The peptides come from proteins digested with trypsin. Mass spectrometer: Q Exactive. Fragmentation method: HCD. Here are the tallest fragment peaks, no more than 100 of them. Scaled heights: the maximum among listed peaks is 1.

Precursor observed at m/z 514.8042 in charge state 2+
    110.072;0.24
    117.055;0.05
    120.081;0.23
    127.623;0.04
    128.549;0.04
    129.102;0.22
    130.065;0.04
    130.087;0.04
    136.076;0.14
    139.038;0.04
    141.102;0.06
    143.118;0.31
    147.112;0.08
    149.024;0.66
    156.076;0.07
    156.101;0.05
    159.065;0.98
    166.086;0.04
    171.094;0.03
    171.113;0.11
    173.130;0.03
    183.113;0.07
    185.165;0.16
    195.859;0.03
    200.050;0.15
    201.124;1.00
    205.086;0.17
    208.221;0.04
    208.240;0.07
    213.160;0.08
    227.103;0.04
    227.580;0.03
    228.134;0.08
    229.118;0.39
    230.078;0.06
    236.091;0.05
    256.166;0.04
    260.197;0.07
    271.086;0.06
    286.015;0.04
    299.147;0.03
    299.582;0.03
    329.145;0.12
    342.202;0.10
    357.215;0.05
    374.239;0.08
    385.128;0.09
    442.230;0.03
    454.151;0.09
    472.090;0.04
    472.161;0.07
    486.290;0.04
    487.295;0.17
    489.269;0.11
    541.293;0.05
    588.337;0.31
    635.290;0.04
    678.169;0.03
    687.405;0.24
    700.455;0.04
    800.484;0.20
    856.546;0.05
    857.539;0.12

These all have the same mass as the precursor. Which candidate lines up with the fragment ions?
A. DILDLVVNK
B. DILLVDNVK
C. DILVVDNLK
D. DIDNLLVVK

C, which is DILVVDNLK. Compare the matched b and y ions: 5 for A, 5 for B, 9 for C and 3 for D.

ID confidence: 0.99
Fragment assignments: [(129.102, "y1-H2O"), (130.087, "y1-NH3"), (147.112, "y1"), (201.124, "a2"), (229.118, "b2"), (260.197, "y2"), (329.145, "VDN internal"), (342.202, "b3"), (357.215, "y3-NH3"), (374.239, "y3"), (442.230, "VDNL internal"), (489.269, "y4"), (588.337, "y5"), (687.405, "y6"), (800.484, "y7")]